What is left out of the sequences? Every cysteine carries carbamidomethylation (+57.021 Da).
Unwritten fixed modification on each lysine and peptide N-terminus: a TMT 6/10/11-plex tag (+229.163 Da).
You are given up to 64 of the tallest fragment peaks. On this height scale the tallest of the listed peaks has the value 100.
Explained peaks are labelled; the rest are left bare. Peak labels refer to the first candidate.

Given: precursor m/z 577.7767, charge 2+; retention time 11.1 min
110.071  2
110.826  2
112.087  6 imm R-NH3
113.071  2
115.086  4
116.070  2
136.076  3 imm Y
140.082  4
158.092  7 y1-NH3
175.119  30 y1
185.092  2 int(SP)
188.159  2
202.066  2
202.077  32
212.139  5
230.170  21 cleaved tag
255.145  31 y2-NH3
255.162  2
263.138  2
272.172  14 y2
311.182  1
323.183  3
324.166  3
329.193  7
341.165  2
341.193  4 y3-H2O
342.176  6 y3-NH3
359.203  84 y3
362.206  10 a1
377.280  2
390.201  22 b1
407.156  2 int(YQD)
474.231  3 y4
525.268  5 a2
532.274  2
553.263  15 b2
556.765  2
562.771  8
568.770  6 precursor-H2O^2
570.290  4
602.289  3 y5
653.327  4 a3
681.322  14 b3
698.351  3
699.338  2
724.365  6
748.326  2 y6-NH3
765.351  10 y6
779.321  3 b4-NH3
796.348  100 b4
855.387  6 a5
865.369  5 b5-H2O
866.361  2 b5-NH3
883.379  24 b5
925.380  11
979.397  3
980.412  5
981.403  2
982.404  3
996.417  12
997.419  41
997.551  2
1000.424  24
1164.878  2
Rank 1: CYQDSPR (confidence 99%)
PTMs: only the fixed ones; Formula: C45[13C]4H76N13[15N]O16S; Calculated monoisotopic mass: 1153.5389 Da; Precursor mass error: -0.0 ppm; Explained intensity: 68%; Precursor neutral mass: 1153.539 Da

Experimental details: The sample was taken from Chryseobacterium sp. P567. Conditions of this sample: strain: WX1; material: cells; time: 24 h; medium: doxycycline degradation medium. For digestion, trypsin was used. Data were collected with HCD fragmentation on Orbitrap Exploris 480.